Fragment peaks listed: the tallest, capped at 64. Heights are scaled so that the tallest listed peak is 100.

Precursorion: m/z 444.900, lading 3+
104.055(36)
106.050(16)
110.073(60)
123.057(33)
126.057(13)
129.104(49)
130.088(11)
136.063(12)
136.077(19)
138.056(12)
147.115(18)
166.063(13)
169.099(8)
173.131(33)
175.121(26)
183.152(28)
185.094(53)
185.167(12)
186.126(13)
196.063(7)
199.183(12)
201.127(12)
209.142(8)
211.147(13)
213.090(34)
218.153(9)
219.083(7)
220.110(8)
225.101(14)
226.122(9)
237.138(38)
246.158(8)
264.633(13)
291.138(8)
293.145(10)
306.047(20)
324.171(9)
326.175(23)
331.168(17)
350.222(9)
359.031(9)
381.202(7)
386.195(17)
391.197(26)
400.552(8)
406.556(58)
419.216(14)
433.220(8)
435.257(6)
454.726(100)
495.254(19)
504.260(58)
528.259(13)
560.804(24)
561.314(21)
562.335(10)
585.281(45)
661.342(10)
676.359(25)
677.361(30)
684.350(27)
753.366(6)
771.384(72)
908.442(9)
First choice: DPIVHSVGHSER
Posterior probability: 0.99
Modifications: none | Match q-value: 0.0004 | Observed mass: 1331.678 Da | Cleavage: one end was not made by the enzyme | Order taken from the database: S10-E11
Assigned peaks:
104.055(36) <n/a>
106.050(16) <n/a>
110.073(60) <imm(H)>
123.057(33) <n/a>
126.057(13) <n/a>
129.104(49) <n/a>
130.088(11) <n/a>
136.063(12) <n/a>
136.077(19) <n/a>
138.056(12) <n/a>
147.115(18) <n/a>
166.063(13) <n/a>
169.099(8) <n/a>
173.131(33) <n/a>
175.121(26) <y1>
183.152(28) <int PI-CO>
185.094(53) <a2>
185.167(12) <n/a>
186.126(13) <n/a>
196.063(7) <n/a>
199.183(12) <n/a>
201.127(12) <n/a>
209.142(8) <int VH-CO>
211.147(13) <int PI>
213.090(34) <b2>
218.153(9) <n/a>
219.083(7) <n/a>
220.110(8) <n/a>
225.101(14) <int HS>
226.122(9) <n/a>
237.138(38) <int VH>
246.158(8) <n/a>
264.633(13) <y4(2+)>
291.138(8) <n/a>
293.145(10) <y5(2+)>
306.047(20) <n/a>
324.171(9) <int VHS>
326.175(23) <b3>
331.168(17) <n/a>
350.222(9) <int IVH>
359.031(9) <n/a>
381.202(7) <n/a>
386.195(17) <y7(2+)>
391.197(26) <y3>
400.552(8) <n/a>
406.556(58) <y11(3+)>
419.216(14) <n/a>
433.220(8) <n/a>
435.257(6) <n/a>
454.726(100) <y8(2+)>
495.254(19) <y9-H2O(2+)>
504.260(58) <y9(2+)>
528.259(13) <y4>
560.804(24) <y10(2+)>
561.314(21) <n/a>
562.335(10) <n/a>
585.281(45) <y5>
661.342(10) <n/a>
676.359(25) <n/a>
677.361(30) <n/a>
684.350(27) <y6>
753.366(6) <y7-H2O>
771.384(72) <y7>
908.442(9) <y8>

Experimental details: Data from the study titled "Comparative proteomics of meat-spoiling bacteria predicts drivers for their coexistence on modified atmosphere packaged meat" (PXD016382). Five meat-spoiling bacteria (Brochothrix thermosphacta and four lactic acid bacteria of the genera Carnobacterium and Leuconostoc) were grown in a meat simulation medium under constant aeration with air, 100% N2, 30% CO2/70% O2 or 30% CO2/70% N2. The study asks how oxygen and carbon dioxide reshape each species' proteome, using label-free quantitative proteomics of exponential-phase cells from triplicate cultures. Conditions of this sample: material: bacterial cells; medium: meat simulation medium; time: exponential growth phase. Peptides were produced with trypsin as the protease. Acquisition details: instrument Q Exactive HF-X, fragmentation HCD.